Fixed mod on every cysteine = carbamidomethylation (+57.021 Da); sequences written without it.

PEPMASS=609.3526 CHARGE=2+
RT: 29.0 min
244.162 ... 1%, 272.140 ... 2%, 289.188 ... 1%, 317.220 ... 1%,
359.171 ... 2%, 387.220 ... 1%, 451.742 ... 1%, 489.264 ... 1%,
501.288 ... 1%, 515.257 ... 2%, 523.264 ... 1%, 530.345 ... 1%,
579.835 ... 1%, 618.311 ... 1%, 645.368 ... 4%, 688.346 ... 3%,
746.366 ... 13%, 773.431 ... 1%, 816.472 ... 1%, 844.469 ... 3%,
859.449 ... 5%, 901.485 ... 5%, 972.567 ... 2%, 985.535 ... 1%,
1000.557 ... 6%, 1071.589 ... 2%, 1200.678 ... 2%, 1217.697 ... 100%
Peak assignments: {"y3 +VAK": 317.220, "b4": 530.345, "b5 +D": 645.368, "b6 +Q": 773.431, "b6(2+)": 387.220, "b7 +A": 844.469, "b8 +G": 901.485, "b9 +V": 1000.557, "b10 +A": 1071.589, "a7": 816.472, "a9": 972.567, "precursor": 1217.697}
Peptide call: RFLLDQAGVAK, 90%
Precursor mass error: -1.8 ppm | Intensity explained: 76% | Bond coverage: 7 of 10 | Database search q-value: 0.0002 | Protein match: Alanine--tRNA ligase (alaS, Q9A5C1) | Residues: 712-722 | Organism: Caulobacter vibrioides | Neutral mass: 1216.691 Da | Order not shown by the fragments: R1-L4
Probably co-isolated: TAWLGAEAEAAK (2+, m/z 609.31): y3 289.188, b3 359.171, y5 489.264, y6 618.311, y8 746.366, y9 859.449

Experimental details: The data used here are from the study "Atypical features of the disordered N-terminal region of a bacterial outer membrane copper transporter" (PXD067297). The biological material was derived from Caulobacter vibrioides NA1000. Protein cleavage by trypsin. Source instrument: timsTOF Pro.